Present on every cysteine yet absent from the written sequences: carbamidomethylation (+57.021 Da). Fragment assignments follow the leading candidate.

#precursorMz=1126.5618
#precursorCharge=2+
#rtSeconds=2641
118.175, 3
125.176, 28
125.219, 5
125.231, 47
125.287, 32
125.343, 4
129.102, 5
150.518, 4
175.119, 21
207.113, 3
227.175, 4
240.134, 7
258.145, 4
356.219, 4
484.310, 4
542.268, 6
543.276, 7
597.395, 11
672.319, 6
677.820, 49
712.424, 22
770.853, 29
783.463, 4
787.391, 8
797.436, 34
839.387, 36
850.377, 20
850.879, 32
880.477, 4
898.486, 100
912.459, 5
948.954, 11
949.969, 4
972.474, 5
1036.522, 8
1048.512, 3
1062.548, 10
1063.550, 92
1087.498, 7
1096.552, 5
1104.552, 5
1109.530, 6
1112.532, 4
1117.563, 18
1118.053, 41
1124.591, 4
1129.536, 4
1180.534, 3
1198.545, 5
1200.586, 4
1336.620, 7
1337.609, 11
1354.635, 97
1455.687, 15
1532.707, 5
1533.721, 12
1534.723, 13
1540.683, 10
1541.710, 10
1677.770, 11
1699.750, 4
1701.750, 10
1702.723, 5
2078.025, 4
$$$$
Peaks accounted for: 175.119: y1; 227.175: b2; 240.134: internal EK-H2O; 258.145: internal EK; 356.219: b3; 484.310: b4; 542.268: y4; 597.395: b5; 677.820: y11^2; 712.424: b6; 770.853: y13^2; 783.463: b7; 797.436: y6; 880.477: b8-H2O; 898.486: b8; 912.459: y7; 948.954: y16^2; 1117.563: p-H2O^2; 1118.053: p-NH3^2; 1124.591: b10; 1336.620: y11-H2O; 1337.609: y11-NH3; 1354.635: y11; 1455.687: b13; 1540.683: y13; 2078.025: b18
Best hit: IIEKIDADPESEDVRHTER (confidence 0.99)
Modified residues: none | Explained intensity: 53% | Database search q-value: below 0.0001 | Source protein: Vitamin B12-dependent ribonucleotide reductase (DWX27_15670, A0A3E4KYZ8) | Species: Bacteroides intestinalis

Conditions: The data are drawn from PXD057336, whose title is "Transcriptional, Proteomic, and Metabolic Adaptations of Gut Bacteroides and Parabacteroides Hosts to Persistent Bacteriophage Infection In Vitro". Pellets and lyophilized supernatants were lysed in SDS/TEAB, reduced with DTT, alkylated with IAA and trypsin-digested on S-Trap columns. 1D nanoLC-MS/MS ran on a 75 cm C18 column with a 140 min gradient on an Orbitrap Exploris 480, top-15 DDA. Proteins were subjected to digestion with trypsin. MS2 spectra: HCD, acquired on Orbitrap Exploris 480.